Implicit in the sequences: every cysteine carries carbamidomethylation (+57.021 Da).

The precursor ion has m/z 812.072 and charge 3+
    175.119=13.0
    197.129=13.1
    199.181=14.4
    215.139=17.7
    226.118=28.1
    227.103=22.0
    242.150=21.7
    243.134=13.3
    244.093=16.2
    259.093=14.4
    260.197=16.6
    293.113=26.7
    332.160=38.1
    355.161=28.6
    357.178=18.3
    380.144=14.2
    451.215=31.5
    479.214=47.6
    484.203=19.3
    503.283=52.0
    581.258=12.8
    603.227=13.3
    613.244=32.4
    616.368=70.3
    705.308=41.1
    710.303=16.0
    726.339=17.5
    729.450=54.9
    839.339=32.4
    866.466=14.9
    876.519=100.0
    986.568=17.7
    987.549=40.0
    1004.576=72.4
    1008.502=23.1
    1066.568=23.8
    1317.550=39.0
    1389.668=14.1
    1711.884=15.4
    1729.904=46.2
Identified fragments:
260.197 y2
503.283 y4
616.368 y5
729.450 y6
876.519 y7
1004.576 y8
1729.904 y14
479.214 b4
705.308 b6
1317.550 b11
986.568 y8-H2O
987.549 y8-NH3
1711.884 y14-H2O
332.160 b3-H2O
451.215 a4
215.139 internal-EI-CO
226.118 internal-PQ
227.103 internal-EP
242.150 internal-IQ
243.134 internal-EI
244.093 internal-NE
259.093 internal-EE
293.113 internal-YE
355.161 internal-EPQ
357.178 internal-LNE
380.144 internal-SYE
484.203 internal-EPQE
581.258 internal-PEPQE
613.244 internal-PQEEE
710.303 internal-PEPQEE
Candidates:
1) VSYEPEPQEEEIQFILNEIK	0.90
Modifications: none | Bond coverage: 9 of 19 | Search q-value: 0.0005 | Protein match: Glycerol-3-phosphate dehydrogenase (NEMVEDRAFT_v1g246617, A7SPN7) | Position in protein: 318-337 | Taxon: Nematostella vectensis | Observed mass: 2433.194 Da | Order taken from the database: V1-E4, P5-E6, P7-E11, N17-E18, I19-K20

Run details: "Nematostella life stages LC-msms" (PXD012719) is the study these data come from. Source organism: Nematostella vectensis. The digest was prepared with trypsin. Data acquired on Q Exactive. Multiply charged fragments may be listed at their singly charged m/z, since the data were charge-deconvoluted.